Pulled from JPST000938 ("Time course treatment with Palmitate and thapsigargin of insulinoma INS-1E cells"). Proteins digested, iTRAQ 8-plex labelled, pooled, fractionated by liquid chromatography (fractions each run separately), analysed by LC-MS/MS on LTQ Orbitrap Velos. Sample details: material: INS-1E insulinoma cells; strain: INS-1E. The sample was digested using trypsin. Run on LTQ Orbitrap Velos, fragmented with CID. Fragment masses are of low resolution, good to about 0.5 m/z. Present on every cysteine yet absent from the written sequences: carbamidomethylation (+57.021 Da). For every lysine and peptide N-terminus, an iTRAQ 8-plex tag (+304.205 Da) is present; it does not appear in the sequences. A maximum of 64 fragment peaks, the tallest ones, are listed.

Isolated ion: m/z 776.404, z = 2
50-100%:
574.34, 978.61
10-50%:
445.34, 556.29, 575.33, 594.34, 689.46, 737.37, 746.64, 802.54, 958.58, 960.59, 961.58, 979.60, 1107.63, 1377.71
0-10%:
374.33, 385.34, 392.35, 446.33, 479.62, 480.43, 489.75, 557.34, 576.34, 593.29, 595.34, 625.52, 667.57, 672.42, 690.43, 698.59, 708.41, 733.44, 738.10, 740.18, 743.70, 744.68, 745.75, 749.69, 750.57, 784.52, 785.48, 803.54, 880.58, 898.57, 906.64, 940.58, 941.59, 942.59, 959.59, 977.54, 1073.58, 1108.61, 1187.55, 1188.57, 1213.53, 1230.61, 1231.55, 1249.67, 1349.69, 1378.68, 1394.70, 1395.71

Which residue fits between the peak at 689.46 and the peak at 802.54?
The interval measures 113.08 and matches leucine or isoleucine (L/I), residue mass 113.08.

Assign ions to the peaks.
374.33 = y3, 445.34 = y4, 574.34 = y5, 689.46 = y6, 802.54 = y7, 958.58 = y8, 1073.58 = y9, 392.35 = b1, 594.34 = b3, 750.57 = b4, 978.61 = b6, 1107.63 = b7, 1249.67 = b9, 1377.71 = b10, 556.29 = y5-H2O, 672.42 = y6-NH3, 784.52 = y7-H2O, 940.58 = y8-H2O, 941.59 = y8-NH3, 733.44 = b4-NH3, 960.59 = b6-H2O, 446.33 = y4 iso1, 575.33 = y5 iso1, 595.34 = b3 iso1, 690.43 = y6 iso1, 803.54 = y7 iso1, 942.59 = y8-NH3 iso1, 959.59 = y8 iso1, 979.60 = b6 iso1, 1108.61 = b7 iso1, 1378.68 = b10 iso1

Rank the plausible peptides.
SSDRLDEAAQR - 0.99

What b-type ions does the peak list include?
b1, b3, b4, b6, b7, b9 and b10.

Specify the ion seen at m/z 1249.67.
The signal at m/z 1249.67 is annotated b9: the first 9 residues (SSDRLDEAA), charge 1+.

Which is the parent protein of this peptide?
Pre-mRNA-splicing factor SYF1 (Xab2, Q99PK0, Rattus norvegicus), residues 189 to 199.

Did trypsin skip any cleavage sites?
1 in total, after R4.